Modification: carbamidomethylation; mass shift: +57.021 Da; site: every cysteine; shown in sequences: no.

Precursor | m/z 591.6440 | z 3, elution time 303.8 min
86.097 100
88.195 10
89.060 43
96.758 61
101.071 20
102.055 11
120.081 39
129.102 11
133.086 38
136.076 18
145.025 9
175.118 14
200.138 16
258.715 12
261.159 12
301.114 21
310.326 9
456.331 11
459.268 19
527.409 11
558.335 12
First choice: DGQIIFEDSPLVNAVR
Probability: 0.90
Formula: C78H125N21O26 | Theoretical neutral mass: 1771.9105 Da | Share of listed intensity explained: 50% | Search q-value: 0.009 | Order not fixed by the main ion series: D1-Q3, I4-L11, N13-V15
Identified fragments: 86.097 [Imm-L/I], 101.071 [Imm-Q], 102.055 [Imm-E], 120.081 [Imm-F], 175.118 [y1], 261.159 [IF internal], 301.114 [b3], 459.268 [y4], 558.335 [y5]

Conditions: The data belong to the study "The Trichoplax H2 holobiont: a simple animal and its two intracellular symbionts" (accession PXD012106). Source species: Trichoplax sp. H2. The sample: material: whole animals. Peptides were generated by digestion with trypsin. Tandem mass spectra were obtained on Q Exactive by means of HCD fragmentation.